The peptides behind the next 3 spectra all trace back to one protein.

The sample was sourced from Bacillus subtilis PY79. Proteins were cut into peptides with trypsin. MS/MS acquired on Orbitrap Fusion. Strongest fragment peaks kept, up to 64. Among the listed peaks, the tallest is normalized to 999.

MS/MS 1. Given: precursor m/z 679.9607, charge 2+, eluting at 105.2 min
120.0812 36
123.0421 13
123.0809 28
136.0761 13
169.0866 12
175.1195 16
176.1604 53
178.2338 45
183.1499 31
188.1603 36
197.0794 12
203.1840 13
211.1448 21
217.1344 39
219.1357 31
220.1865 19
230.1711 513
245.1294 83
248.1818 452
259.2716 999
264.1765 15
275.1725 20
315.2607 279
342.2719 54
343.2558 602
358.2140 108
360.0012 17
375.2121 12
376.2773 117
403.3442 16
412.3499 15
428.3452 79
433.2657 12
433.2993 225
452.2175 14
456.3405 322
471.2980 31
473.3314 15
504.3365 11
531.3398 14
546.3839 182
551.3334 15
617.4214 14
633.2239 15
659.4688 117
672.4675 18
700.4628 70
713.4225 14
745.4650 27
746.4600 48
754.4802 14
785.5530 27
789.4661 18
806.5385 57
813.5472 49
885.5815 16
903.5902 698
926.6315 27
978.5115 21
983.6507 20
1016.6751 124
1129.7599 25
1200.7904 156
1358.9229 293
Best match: (tmt)-IIPFLLGK(tmt) (0.99)
What each peak is:
120.0812 36 immonium F
123.0421 13 unknown
123.0809 28 unknown
136.0761 13 unknown
169.0866 12 unknown
175.1195 16 unknown
176.1604 53 unknown
178.2338 45 unknown
183.1499 31 int IP-CO
188.1603 36 unknown
197.0794 12 unknown
203.1840 13 unknown
211.1448 21 int IP
217.1344 39 int PF-CO
219.1357 31 unknown
220.1865 19 unknown
230.1711 513 intact tag
245.1294 83 int PF
248.1818 452 unknown
259.2716 999 unknown
264.1765 15 unknown
275.1725 20 unknown
315.2607 279 a1
342.2719 54 unknown
343.2558 602 b1
358.2140 108 int IPF
360.0012 17 unknown
375.2121 12 unknown
376.2773 117 y1
403.3442 16 unknown
412.3499 15 unknown
428.3452 79 a2
433.2657 12 unknown
433.2993 225 y2
452.2175 14 unknown
456.3405 322 b2
471.2980 31 int IPFL
473.3314 15 unknown
504.3365 11 unknown
531.3398 14 unknown
546.3839 182 y3
551.3334 15 unknown
617.4214 14 unknown
633.2239 15 unknown
659.4688 117 y4
672.4675 18 a4
700.4628 70 b4
713.4225 14 unknown
745.4650 27 unknown
746.4600 48 unknown
754.4802 14 unknown
785.5530 27 a5
789.4661 18 unknown
806.5385 57 y5
813.5472 49 b5
885.5815 16 unknown
903.5902 698 y6
926.6315 27 b6
978.5115 21 unknown
983.6507 20 b7
1016.6751 124 y7
1129.7599 25 unknown
1200.7904 156 unknown
1358.9229 293 precursor

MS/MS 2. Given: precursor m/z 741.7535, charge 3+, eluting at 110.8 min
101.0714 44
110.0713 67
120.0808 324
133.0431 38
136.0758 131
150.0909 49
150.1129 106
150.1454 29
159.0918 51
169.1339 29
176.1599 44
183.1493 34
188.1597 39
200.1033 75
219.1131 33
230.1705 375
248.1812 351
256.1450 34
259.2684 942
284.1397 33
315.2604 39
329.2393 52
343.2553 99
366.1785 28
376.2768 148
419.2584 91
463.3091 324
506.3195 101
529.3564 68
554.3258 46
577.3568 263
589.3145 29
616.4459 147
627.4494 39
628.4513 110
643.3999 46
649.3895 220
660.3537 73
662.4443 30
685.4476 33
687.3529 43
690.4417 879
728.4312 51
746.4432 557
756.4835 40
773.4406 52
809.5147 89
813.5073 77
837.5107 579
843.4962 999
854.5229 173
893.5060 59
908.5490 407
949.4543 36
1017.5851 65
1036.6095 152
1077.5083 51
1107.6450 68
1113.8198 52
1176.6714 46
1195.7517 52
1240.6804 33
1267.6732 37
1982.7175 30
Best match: (tmt)-LYALFAQAC(cam)LPPWSK(tmt) (0.99)
What each peak is:
101.0714 44 immonium Q
110.0713 67 unknown
120.0808 324 immonium F
133.0431 38 immonium C(cam)
136.0758 131 immonium Y
150.0909 49 unknown
150.1129 106 unknown
150.1454 29 unknown
159.0918 51 immonium W
169.1339 29 unknown
176.1599 44 unknown
183.1493 34 unknown
188.1597 39 unknown
200.1033 75 int AQ
219.1131 33 int FA
230.1705 375 intact tag
248.1812 351 unknown
256.1450 34 int PW-CO
259.2684 942 unknown
284.1397 33 int PW
315.2604 39 a1
329.2393 52 unknown
343.2553 99 b1
366.1785 28 unknown
376.2768 148 y1
419.2584 91 unknown
463.3091 324 y2
506.3195 101 b2
529.3564 68 unknown
554.3258 46 unknown
577.3568 263 b3
589.3145 29 unknown
616.4459 147 unknown
627.4494 39 unknown
628.4513 110 unknown
643.3999 46 unknown
649.3895 220 y3
660.3537 73 unknown
662.4443 30 a4
685.4476 33 unknown
687.3529 43 unknown
690.4417 879 b4
728.4312 51 y4-H2O
746.4432 557 y4
756.4835 40 unknown
773.4406 52 unknown
809.5147 89 a5
813.5073 77 unknown
837.5107 579 b5
843.4962 999 y5
854.5229 173 unknown
893.5060 59 unknown
908.5490 407 b6
949.4543 36 unknown
1017.5851 65 unknown
1036.6095 152 b7
1077.5083 51 unknown
1107.6450 68 b8
1113.8198 52 unknown
1176.6714 46 unknown
1195.7517 52 unknown
1240.6804 33 unknown
1267.6732 37 b9
1982.7175 30 unknown

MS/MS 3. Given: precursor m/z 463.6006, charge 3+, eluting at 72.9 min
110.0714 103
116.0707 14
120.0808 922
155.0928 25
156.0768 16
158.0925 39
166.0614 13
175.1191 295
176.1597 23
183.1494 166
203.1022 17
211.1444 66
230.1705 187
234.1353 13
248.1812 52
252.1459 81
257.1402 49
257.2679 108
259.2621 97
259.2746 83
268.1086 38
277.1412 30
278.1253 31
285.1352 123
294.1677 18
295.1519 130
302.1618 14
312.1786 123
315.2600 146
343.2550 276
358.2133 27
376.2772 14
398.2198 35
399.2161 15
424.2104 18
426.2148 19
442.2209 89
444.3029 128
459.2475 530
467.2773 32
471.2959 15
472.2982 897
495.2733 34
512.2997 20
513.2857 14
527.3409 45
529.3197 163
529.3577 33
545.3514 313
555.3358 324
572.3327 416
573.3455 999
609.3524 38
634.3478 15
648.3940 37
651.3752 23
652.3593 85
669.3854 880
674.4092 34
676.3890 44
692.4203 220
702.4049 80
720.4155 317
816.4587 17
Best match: (tmt)-IETFPLFHR (0.99)
What each peak is:
110.0714 103 immonium H
116.0707 14 unknown
120.0808 922 immonium F
155.0928 25 unknown
156.0768 16 unknown
158.0925 39 y1-NH3
166.0614 13 unknown
175.1191 295 y1
176.1597 23 unknown
183.1494 166 int PL-CO
203.1022 17 unknown
211.1444 66 int PL
230.1705 187 intact tag
234.1353 13 unknown
248.1812 52 unknown
252.1459 81 unknown
257.1402 49 int FH-CO
257.2679 108 unknown
259.2621 97 unknown
259.2746 83 unknown
268.1086 38 unknown
277.1412 30 unknown
278.1253 31 unknown
285.1352 123 int FH
294.1677 18 y2-H2O
295.1519 130 y2-NH3
302.1618 14 unknown
312.1786 123 y2
315.2600 146 a1
343.2550 276 b1
358.2133 27 int FPL
376.2772 14 unknown
398.2198 35 int LFH
399.2161 15 unknown
424.2104 18 unknown
426.2148 19 unknown
442.2209 89 y3-NH3
444.3029 128 a2
459.2475 530 y3
467.2773 32 unknown
471.2959 15 unknown
472.2982 897 b2
495.2733 34 int PLFH
512.2997 20 unknown
513.2857 14 unknown
527.3409 45 unknown
529.3197 163 unknown
529.3577 33 unknown
545.3514 313 a3
555.3358 324 b3-H2O
572.3327 416 y4
573.3455 999 b3
609.3524 38 unknown
634.3478 15 unknown
648.3940 37 unknown
651.3752 23 unknown
652.3593 85 y5-NH3
669.3854 880 y5
674.4092 34 unknown
676.3890 44 unknown
692.4203 220 a4
702.4049 80 b4-H2O
720.4155 317 b4
816.4587 17 y6

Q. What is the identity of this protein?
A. Putative isomerase YitF (yitF, O06741).

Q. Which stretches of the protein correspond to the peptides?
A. IETFPLFHR (6-14), IIPFLLGK (63-70), LYALFAQACLPPWSK (299-313).

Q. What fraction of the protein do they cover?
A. That is 32 of 371 residues, so 9%.